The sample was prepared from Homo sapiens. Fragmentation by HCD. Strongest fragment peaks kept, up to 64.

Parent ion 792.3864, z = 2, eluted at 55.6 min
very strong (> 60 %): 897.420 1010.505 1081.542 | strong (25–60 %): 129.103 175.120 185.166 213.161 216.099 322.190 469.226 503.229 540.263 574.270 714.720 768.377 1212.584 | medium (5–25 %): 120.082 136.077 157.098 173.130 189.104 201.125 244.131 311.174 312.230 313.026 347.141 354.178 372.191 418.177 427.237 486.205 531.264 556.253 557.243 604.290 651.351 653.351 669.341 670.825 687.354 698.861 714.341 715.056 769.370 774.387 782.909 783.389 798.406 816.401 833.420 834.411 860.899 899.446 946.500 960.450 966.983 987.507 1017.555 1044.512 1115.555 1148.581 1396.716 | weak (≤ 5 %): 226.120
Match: GVSQMALEDLAM[Oxidation]FR, probability 99%
Mods: oxidation on M12
Chemical formula: C67H110N18O22S2
Precursor mass error: +6.2 ppm
Share of listed intensity explained: 70%
From protein: Transketolase-like protein 2 (TKTL2, Q9H0I9)
Location: 429-442
Measured neutral mass: 1582.758 Da
Order not shown by the fragments: G1-V2
Fragment matches:
y9	1081.542
y7	897.420
y8	1010.505
y6	768.377
y10	1212.584
internal SQ	216.099
y4	540.263
y3	469.226
y2	322.190
b6	574.270
y1	175.120
b5	503.229
a2	129.103
precursor-H2O++	783.389
y5	653.351
b7	687.354
y12++	714.341
immonium F	120.082
b2	157.098
b5-NH3	486.205
b6-H2O	556.253
b4	372.191
y11++	670.825
internal SQM	347.141
b8	816.401
y7-CH4SO	833.420
internal SQMA	418.177
b11	1115.555
b3	244.131
b6-NH3	557.243
y8-CH4SO	946.500
y10-CH4SO	1148.581
b4-H2O	354.178
b10	1044.512
b7-H2O	669.341
b3-H2O	226.120